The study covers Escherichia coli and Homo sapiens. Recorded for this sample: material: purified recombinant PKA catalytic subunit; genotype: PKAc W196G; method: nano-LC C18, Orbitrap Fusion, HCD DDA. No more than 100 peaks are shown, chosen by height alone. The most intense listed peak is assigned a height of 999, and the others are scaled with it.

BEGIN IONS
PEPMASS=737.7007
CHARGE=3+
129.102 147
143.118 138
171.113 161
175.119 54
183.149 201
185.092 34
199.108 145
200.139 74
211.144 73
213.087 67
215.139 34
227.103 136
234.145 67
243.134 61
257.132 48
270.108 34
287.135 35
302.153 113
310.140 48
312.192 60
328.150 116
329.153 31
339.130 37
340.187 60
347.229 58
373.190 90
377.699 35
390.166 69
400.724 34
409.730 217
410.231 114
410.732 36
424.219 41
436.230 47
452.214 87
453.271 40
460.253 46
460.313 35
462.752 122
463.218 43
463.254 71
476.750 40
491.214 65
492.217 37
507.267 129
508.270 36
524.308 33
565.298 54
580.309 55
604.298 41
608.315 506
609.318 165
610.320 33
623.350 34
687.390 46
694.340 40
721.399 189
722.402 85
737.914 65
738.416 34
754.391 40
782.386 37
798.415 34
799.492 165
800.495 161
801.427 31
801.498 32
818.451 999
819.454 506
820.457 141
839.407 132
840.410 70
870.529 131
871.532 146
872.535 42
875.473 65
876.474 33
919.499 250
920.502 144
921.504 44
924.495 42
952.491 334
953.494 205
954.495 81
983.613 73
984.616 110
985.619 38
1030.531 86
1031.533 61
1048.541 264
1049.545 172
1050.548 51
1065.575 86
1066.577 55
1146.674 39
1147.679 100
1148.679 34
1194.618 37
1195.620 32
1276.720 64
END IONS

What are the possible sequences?
GLMAKPDGS[Phospho]IIETPITANFR, almost certain

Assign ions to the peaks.
143.118 (a2), 171.113 (b2), 175.119 (y1), 183.149 (PI-CO internal), 185.092 (PD-CO internal), 199.108 (TP internal), 200.139 (AK internal), 211.144 (PI internal), 213.087 (PD internal), 215.139 (IT internal), 243.134 (IE internal), 270.108 (PDG internal), 287.135 (TAN internal), 302.153 (b3), 310.140 (ETP-H2O internal), 312.192 (TPI internal), 328.150 (ETP internal), 329.153 (ETP internal 13C), 373.190 (b4), 400.724 (y7-H2O^2), 409.730 (y7^2), 410.231 (y7^2 13C), 410.732 (y7^2 13C2), 436.230 (y3), 460.253 (y8^2), 476.750 (b10-H3PO4^2), 507.267 (y4), 508.270 (y4 13C), 608.315 (y5), 609.318 (y5 13C), 610.320 (y5 13C2), 721.399 (y6), 722.402 (y6 13C), 801.427 (y7-NH3), 818.451 (y7), 819.454 (y7 13C), 820.457 (y7 13C2), 839.407 (b9-H3PO4), 840.410 (b9-H3PO4 13C), 919.499 (y8), 920.502 (y8 13C), 921.504 (y8 13C2), 952.491 (b10-H3PO4), 953.494 (b10-H3PO4 13C), 954.495 (b10-H3PO4 13C2), 1030.531 (y9-H2O), 1031.533 (y9-H2O 13C), 1048.541 (y9), 1049.545 (y9 13C), 1050.548 (y9 13C2), 1065.575 (b11-H3PO4), 1066.577 (b11-H3PO4 13C), 1194.618 (b12-H3PO4), 1195.620 (b12-H3PO4 13C)

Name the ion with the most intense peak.
m/z 818.451 is labelled y7, which refers to the last 7 residues (PITANFR), charge 1+.

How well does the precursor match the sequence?
m/z calculated: 737.7008. Resulting error: -0.2 ppm.

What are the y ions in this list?
y1, y3, y4, y5, y6, y7, y8 and y9.

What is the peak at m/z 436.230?
At m/z 436.230: y3, corresponding to the last 3 residues (NFR), charge 1+.